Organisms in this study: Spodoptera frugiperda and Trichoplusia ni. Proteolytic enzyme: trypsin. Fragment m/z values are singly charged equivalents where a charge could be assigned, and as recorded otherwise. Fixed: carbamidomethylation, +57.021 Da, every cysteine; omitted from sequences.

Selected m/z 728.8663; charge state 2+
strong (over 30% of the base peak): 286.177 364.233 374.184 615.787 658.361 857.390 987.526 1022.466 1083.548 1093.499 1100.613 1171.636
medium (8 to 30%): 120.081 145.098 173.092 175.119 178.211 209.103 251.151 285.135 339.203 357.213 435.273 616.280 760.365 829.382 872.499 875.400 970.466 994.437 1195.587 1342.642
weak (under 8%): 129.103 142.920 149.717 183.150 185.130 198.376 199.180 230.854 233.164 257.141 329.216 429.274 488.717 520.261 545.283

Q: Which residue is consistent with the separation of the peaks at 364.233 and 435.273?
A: Peak-to-peak difference 71.040; matches alanine (A), residue mass 71.037.

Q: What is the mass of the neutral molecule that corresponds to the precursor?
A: 1455.718 Da, from (m/z − 1.00728) × 2.

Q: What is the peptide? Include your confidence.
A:
* LLHAFN(+0.98)SEGIHFA: 0.98

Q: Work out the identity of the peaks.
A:
120.08  imm(F)
199.18  a2
364.23  b3
374.18  y3
435.27  b4
615.79  y11^2
760.37  y7
857.39  y8-H2O
875.40  y8
970.47  b9
1022.47  y9
1083.55  b10
1093.50  y10